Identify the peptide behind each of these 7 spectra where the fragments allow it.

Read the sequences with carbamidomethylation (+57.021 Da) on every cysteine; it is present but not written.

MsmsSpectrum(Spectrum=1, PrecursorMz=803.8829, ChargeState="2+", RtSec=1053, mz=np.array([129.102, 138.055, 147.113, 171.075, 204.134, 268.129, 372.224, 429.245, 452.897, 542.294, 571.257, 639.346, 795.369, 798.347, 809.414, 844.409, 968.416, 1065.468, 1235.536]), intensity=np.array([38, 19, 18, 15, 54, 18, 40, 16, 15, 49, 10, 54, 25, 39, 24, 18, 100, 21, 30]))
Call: NGERGGP(ox)GGP(ox)GPP(ox)GPAGK
Match confidence: low
Neutral mass: 1605.751 Da
Matched peaks:
- y1-H2O, 129.102
- y1, 147.113
- int. GP(ox), 171.075
- y2, 204.134
- int. P(ox)GP, 268.129
- y4, 372.224
- y5, 429.245
- y6, 542.294
- b6, 571.257
- y7, 639.346
- precursor-NH3^2, 795.369
- b9, 798.347
- y9, 809.414
- b11, 968.416
- b12, 1065.468
- b14, 1235.536

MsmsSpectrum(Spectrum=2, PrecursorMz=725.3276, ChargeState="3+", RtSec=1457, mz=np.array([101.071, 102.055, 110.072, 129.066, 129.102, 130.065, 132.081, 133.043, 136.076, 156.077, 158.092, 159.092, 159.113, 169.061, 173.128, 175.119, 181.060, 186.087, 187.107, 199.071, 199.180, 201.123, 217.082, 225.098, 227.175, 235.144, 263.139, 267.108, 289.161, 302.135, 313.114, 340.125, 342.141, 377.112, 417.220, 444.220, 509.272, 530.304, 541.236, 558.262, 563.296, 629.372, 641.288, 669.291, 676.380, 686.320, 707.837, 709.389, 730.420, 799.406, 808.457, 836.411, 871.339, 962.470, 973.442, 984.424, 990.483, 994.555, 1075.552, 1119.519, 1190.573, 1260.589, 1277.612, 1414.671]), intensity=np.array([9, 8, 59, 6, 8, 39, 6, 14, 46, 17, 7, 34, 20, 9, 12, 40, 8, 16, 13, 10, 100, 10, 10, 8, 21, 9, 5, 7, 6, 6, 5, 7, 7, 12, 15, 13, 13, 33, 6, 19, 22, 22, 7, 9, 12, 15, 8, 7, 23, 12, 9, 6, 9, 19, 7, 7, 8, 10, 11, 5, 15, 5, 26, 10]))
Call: EDSCQLDHAQGPCLGMISR
Match confidence: moderate
Neutral mass: 2172.961 Da
Matched peaks:
- Imm-Q, 101.071
- a1, 102.055
- Imm-H, 110.072
- Imm-C(cam), 133.043
- y1-NH3, 158.092
- y1, 175.119
- a2, 217.082
- y5, 563.296
- y6, 676.380
- y7, 836.411
- y9, 990.483

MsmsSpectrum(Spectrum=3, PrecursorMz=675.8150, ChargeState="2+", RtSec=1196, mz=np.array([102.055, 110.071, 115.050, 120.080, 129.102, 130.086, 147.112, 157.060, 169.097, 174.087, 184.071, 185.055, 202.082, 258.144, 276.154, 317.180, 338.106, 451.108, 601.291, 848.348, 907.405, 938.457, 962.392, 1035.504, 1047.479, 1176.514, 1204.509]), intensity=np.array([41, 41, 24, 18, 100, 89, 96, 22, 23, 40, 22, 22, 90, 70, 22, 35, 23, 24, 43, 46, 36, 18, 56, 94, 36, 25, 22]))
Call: NSNPALNDNLEK and a sodium ion in place of a proton (+21.982 Da), position not fixed by the fragments
Match confidence: high
Neutral mass: 1349.615 Da
Matched peaks:
- Imm-E, 102.055
- y1-H2O, 129.102
- y1-NH3, 130.086
- y1, 147.112
- int. PA, 169.097
- a2, 174.087
- b2-H2O, 184.071
- b2-NH3, 185.055
- b2, 202.082
- y2-H2O, 258.144
- y2, 276.154
- b8, 848.348
- y8, 938.457
- b9, 962.392
- y9, 1035.504
- a11, 1176.514
- b11, 1204.509

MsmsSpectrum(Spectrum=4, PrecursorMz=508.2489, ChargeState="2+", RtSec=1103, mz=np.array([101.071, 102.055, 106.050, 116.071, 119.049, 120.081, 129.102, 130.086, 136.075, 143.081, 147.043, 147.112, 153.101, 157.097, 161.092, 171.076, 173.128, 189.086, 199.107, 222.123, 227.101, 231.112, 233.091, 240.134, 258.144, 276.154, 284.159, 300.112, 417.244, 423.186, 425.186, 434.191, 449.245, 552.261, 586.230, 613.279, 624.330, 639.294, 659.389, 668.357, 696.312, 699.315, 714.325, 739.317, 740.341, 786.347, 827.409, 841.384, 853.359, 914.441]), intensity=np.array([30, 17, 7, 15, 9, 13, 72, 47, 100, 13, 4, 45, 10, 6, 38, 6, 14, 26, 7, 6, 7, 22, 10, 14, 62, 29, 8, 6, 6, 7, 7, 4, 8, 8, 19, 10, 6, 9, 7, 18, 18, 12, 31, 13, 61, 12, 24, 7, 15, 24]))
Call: TSLVTSEEK + a sodium ion in place of a proton (+21.982 Da) (site open)
Match confidence: moderate
Neutral mass: 1014.483 Da
Matched peaks:
- Imm-E, 102.055
- y1-H2O, 129.102
- y1-NH3, 130.086
- y1, 147.112
- a2, 161.092
- b2-H2O, 171.076
- b2, 189.086
- y2-H2O, 258.144
- y2, 276.154
- b3-H2O, 284.159
- y6-H2O, 696.312
- y6, 714.325
- b7, 740.341
- y7, 827.409
- y8, 914.441

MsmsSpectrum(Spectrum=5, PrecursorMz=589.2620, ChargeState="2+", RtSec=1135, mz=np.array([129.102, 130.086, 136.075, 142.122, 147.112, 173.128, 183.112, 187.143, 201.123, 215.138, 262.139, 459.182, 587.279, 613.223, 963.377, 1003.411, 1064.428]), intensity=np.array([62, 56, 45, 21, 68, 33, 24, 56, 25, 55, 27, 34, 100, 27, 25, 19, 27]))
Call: ITCTDPASYK, carrying a sodium ion in place of a proton (+21.982 Da) at an undetermined site
Match confidence: low
Neutral mass: 1176.509 Da
Matched peaks:
- y1-H2O, 129.102
- y1-NH3, 130.086
- Imm-Y, 136.075
- y1, 147.112
- a2, 187.143
- b2, 215.138
- b5, 613.223
- y8, 963.377
- y9, 1064.428

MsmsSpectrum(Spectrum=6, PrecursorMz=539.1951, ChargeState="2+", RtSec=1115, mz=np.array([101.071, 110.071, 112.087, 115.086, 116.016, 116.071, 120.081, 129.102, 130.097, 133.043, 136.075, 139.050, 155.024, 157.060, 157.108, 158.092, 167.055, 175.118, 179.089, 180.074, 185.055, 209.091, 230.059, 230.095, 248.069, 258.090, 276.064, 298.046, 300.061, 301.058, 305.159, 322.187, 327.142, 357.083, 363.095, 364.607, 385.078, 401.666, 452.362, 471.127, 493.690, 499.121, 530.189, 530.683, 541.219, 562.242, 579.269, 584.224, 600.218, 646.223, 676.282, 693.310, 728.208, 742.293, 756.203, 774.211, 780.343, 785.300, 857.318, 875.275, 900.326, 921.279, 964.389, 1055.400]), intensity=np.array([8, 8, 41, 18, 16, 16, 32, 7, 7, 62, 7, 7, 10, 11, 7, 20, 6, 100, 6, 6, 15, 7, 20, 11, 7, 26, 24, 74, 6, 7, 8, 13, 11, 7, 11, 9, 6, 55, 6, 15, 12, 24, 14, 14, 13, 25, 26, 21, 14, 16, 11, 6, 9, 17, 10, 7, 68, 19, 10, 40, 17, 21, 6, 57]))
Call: CDSNPCFR + a sodium ion in place of a proton (+21.982 Da) (site open)
Match confidence: high
Neutral mass: 1076.376 Da
Matched peaks:
- Imm-R-NH3, 112.087
- Imm-F, 120.081
- a1, 133.043
- y1-H2O, 157.108
- y1-NH3, 158.092
- y1, 175.118
- int. PC-CO, 230.095
- int. PC, 258.090
- b2, 298.046
- y2-NH3, 305.159
- y2, 322.187
- a3, 357.083
- b3, 385.078
- a4, 471.127
- b4, 499.121
- precursor-H2O^2, 530.189
- precursor-NH3^2, 530.683
- y4-NH3, 562.242
- y4, 579.269
- y5-NH3, 676.282
- y5, 693.310
- a6, 728.208
- b6, 756.203
- y6, 780.343
- y7-NH3, 900.326

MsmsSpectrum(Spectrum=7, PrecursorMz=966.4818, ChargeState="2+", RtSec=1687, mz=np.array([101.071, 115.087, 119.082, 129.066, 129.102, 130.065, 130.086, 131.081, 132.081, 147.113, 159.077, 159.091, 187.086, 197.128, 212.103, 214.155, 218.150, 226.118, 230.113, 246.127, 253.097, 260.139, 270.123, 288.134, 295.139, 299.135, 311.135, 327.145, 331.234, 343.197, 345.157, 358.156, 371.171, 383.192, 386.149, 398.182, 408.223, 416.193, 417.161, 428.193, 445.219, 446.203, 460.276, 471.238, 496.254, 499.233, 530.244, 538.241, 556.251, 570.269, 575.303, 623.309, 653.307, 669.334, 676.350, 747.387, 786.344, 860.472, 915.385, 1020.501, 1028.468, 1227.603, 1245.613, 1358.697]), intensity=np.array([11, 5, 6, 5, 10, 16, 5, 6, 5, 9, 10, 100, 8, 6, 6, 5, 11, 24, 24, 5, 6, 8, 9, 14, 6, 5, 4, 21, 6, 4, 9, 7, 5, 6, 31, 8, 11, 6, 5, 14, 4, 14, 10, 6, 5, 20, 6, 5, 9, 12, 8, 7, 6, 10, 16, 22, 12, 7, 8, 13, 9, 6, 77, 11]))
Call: ASALACLKVPEANSSWLD
Match confidence: low
Neutral mass: 1930.949 Da
Matched peaks:
- a2, 131.081
- b2, 159.077
- Imm-W, 159.091
- b3-H2O, 212.103
- b3, 230.113
- b4, 343.197
- int. LAC, 345.157
- b6-H2O, 556.251
- y11^2, 623.309
- b7-H2O, 669.334
- y11-H2O, 1227.603
- y11, 1245.613
- y12, 1358.697

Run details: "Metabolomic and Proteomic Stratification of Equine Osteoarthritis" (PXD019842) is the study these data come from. Origin (species): Equus caballus. Digested with trypsin. The data come from Q Exactive.